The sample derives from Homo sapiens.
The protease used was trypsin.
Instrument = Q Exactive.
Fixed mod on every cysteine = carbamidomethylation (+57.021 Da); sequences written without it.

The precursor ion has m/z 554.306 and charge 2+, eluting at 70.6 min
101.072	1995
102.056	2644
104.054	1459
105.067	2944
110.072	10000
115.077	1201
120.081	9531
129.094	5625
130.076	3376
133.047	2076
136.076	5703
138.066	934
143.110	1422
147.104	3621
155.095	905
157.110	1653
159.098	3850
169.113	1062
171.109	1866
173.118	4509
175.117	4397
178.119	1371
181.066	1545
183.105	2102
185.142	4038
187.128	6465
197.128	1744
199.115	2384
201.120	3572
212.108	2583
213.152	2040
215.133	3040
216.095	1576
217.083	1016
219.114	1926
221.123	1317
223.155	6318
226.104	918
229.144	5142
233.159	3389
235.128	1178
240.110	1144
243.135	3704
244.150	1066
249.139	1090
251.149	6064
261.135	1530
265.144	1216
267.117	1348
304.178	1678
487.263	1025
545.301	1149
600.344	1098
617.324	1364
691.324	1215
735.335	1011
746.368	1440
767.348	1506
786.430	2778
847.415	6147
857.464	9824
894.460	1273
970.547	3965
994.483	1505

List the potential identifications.
HLAWINTPR, firm, 99%

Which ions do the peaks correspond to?
y1: 175.117
y4: 487.263
y5: 600.344
y6: 786.430
y7: 857.464
y8: 970.547
b2: 251.149
y1-H2O: 157.110
y4-H2O++: 235.128
b3-H2O: 304.178
a2: 223.155
precursor-H2O++: 545.301
immonium H: 110.072

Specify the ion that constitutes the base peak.
m/z 110.072 represents immonium H, namely the immonium ion of histidine.

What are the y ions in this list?
y1, y4, y5, y6, y7 and y8.